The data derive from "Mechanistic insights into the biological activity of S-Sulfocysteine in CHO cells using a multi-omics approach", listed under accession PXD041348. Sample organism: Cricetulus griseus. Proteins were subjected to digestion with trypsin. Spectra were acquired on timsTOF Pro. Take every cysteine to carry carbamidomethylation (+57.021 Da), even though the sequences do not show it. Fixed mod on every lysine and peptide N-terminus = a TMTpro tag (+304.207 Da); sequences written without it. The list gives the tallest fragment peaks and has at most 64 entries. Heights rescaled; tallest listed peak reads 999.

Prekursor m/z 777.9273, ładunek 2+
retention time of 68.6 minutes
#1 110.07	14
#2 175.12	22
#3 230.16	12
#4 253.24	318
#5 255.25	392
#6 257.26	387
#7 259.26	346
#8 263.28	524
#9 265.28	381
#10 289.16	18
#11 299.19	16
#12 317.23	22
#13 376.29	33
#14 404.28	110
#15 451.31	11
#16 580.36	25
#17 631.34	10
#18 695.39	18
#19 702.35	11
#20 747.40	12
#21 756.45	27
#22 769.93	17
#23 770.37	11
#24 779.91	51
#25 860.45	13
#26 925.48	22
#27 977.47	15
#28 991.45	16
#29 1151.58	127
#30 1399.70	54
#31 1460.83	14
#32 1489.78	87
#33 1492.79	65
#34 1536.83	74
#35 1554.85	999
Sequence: VPETEDEK (prob. 70%); else anything else (prob. 30%)
Labelled peaks: a1 at 376.29, b1 at 404.28, y1 at 451.31, y2 at 580.36, y3 at 695.39, b5 at 860.45, y5 at 925.48, y7 at 1151.58, parent at 1554.85